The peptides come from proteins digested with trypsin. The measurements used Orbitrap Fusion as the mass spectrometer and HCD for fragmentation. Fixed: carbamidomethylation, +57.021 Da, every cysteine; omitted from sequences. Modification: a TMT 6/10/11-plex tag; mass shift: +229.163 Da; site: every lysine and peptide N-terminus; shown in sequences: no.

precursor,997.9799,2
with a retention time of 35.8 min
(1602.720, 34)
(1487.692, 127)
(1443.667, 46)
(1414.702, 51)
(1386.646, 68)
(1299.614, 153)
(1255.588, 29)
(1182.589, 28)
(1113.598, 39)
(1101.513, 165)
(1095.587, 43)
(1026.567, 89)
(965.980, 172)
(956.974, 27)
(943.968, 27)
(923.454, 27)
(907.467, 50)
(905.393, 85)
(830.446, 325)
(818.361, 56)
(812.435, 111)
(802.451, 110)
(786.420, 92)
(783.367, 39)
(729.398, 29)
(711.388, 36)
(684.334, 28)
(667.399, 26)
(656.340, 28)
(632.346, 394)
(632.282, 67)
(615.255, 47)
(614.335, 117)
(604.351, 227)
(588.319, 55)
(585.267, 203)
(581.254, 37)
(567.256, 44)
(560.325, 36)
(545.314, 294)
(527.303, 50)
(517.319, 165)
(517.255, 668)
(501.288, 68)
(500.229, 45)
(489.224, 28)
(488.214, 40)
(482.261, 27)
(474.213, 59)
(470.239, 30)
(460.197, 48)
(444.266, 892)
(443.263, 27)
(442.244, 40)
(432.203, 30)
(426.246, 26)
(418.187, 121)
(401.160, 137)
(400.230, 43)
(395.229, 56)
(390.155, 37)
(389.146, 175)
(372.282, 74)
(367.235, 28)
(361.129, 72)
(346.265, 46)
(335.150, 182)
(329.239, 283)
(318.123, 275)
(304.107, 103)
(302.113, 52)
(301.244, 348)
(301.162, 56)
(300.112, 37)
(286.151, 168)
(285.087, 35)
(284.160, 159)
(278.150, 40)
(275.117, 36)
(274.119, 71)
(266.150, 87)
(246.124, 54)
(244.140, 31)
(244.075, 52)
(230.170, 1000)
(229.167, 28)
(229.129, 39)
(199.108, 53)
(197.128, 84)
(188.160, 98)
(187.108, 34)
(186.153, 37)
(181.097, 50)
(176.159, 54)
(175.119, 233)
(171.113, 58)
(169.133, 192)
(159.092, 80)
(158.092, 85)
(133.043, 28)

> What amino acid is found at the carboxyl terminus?
Arginine, symbol R.

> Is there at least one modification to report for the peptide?
Yep: oxidation on M13.

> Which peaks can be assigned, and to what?
230.170: whole tag
444.266: b2
517.255: y4-CH4SO
632.346: b4
301.244: a1
830.446: b6
545.314: b3
329.239: b1
318.123: y2-NH3
175.119: y1
604.351: a4
585.267: internal-PVSWD
335.150: y2
389.146: internal-SWD
965.980: precursor-CH4SO++
1101.513: y9-CH4SO
517.319: a3
284.160: internal-PVS
1299.614: y11-CH4SO
1487.692: y13-CH4SO
418.187: y3-CH4SO
614.335: b4-H2O
812.435: b6-H2O
802.451: a6
1026.567: b8
266.150: internal-PVS-H2O
158.092: y1-NH3
905.393: y7-CH4SO
159.092: immonium W
1386.646: y12-CH4SO
632.282: y5-CH4SO
818.361: y6-CH4SO
395.229: internal-PTPV
1414.702: b11
527.303: b3-H2O
1095.587: b9-H2O
488.214: internal-VSWD
1113.598: b9
581.254: y4
711.388: b5-H2O
1602.720: y14-CH4SO
470.239: internal-PVSW
729.398: b5
684.334: internal-PVSWDV
133.043: immonium C(cam)
482.261: internal-PTPVS

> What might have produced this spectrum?
VDTSPTPVSWDVM(ox)CR (confidence 0.99)

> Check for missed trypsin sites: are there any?
No.

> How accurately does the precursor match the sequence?
Calculation gives m/z 997.9793, hence an error of +0.6 ppm.